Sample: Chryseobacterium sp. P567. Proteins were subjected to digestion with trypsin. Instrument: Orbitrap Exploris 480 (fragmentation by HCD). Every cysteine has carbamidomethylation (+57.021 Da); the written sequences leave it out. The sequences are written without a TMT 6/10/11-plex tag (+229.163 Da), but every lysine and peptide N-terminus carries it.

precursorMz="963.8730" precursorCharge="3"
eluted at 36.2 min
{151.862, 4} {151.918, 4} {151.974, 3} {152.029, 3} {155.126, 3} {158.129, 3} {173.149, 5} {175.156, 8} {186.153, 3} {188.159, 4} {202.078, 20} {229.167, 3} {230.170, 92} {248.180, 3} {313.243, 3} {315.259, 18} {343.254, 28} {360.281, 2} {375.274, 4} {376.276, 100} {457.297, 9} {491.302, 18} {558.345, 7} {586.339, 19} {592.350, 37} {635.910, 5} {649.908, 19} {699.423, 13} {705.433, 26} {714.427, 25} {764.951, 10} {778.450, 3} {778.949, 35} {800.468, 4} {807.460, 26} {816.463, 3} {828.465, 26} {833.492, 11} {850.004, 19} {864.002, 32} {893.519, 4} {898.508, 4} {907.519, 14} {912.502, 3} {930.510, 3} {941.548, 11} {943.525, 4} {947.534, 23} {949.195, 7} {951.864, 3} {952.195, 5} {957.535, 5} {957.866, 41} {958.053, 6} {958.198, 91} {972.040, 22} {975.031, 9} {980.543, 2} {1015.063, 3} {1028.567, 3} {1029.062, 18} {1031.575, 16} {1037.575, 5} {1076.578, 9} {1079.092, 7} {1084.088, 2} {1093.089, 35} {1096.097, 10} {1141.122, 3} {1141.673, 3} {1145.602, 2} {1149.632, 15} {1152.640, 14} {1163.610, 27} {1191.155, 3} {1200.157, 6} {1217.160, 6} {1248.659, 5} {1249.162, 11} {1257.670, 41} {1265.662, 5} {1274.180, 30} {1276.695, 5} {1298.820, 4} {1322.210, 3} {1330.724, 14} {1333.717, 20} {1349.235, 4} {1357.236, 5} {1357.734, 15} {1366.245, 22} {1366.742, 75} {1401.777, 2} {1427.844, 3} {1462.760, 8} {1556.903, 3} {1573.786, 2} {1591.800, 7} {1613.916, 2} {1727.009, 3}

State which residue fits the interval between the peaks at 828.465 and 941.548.
Subtraction gives 113.083, which matches the residue mass of leucine or isoleucine (L/I) (113.084).

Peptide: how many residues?
Its length is 19 residues.

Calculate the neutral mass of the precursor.
(m/z − 1.00728) × 3 = 2888.597 Da.

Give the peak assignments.
- 376.276: y_1
- 491.302: y_2
- 592.350: y_3
- 705.433: y_4
- 833.492: y_5
- 947.534: y_6
- 1076.578: y_7
- 1163.610: y_8
- 1276.695: y_9
- 1333.717: y_10
- 1462.760: y_11
- 1591.800: y_12
- 975.031: y_13(2+)
- 1031.575: y_14(2+)
- 1096.097: y_15(2+)
- 1152.640: y_16(2+)
- 1217.160: y_17(2+)
- 1274.180: y_18(2+)
- 343.254: b_1
- 457.297: b_2
- 586.339: b_3
- 699.423: b_4
- 828.465: b_5
- 941.548: b_6
- 649.908: b_7(2+)
- 1427.844: b_8
- 714.427: b_8(2+)
- 1556.903: b_9
- 778.949: b_9(2+)
- 1613.916: b_10
- 807.460: b_10(2+)
- 1727.009: b_11
- 864.002: b_11(2+)
- 907.519: b_12(2+)
- 972.040: b_13(2+)
- 1029.062: b_14(2+)
- 1093.089: b_15(2+)
- 1149.632: b_16(2+)
- 1200.157: b_17(2+)
- 1257.670: b_18(2+)
- 816.463: y_5-NH3
- 930.510: y_6-NH3
- 1145.602: y_8-H2O
- 1573.786: y_12-H2O
- 1265.662: y_18-NH3(2+)
- 898.508: b_12-H2O(2+)
- 1084.088: b_15-H2O(2+)
- 1141.122: b_16-NH3(2+)
- 1191.155: b_17-H2O(2+)
- 1248.659: b_18-H2O(2+)
- 1249.162: b_18-NH3(2+)
- 315.259: a_1
- 558.345: a_3
- 800.468: a_5
- 957.866: prec-H2O(3+)
- 958.198: prec-NH3(3+)
- 230.170: whole tag

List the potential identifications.
INELELKEEGLSENQLTDK
Reliability: 99%

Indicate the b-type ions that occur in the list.
b1, b2, b3, b4, b5, b6, b7, b8, b9, b10, b11, b12, b13, b14, b15, b16, b17 and b18.

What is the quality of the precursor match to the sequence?
The deviation from the calculated m/z of 963.8723 is +0.7 ppm.